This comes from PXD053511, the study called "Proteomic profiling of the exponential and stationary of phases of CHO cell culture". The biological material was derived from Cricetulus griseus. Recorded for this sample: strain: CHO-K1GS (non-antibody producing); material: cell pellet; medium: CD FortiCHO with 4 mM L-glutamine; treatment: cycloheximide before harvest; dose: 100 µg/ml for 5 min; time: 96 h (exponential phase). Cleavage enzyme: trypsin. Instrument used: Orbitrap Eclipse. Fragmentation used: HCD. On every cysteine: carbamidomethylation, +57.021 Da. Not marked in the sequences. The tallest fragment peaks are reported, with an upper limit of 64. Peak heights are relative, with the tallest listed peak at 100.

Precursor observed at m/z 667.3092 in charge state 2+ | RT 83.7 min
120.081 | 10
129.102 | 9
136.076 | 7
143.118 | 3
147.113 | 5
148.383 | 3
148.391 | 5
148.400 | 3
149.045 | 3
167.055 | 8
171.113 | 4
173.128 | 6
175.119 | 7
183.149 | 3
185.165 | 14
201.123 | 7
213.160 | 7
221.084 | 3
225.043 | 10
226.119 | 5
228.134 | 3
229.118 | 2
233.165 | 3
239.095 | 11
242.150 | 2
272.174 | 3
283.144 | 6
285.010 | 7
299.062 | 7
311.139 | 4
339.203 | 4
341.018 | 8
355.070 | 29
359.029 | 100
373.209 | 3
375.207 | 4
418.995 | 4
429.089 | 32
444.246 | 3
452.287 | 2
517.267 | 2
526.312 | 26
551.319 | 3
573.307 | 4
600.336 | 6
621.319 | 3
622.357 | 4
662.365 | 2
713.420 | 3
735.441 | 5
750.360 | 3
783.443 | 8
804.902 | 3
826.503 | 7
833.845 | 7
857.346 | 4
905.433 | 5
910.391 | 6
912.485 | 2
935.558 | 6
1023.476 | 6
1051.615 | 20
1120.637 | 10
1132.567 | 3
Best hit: FYLCEMAFPR
Match probability: 90%
Elemental formula: C62H88N14O15S2; Share of listed intensity explained: 11%; Cleavages seen: 6 of 9; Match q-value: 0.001; Peptide ends: one end was not made by the enzyme
Assignments:
120.08 → F immonium
136.08 → Y immonium
175.12 → y1
272.17 → y2
283.14 → a2
311.14 → b2
621.32 → y5
750.36 → y6
910.39 → y7
1023.48 → y8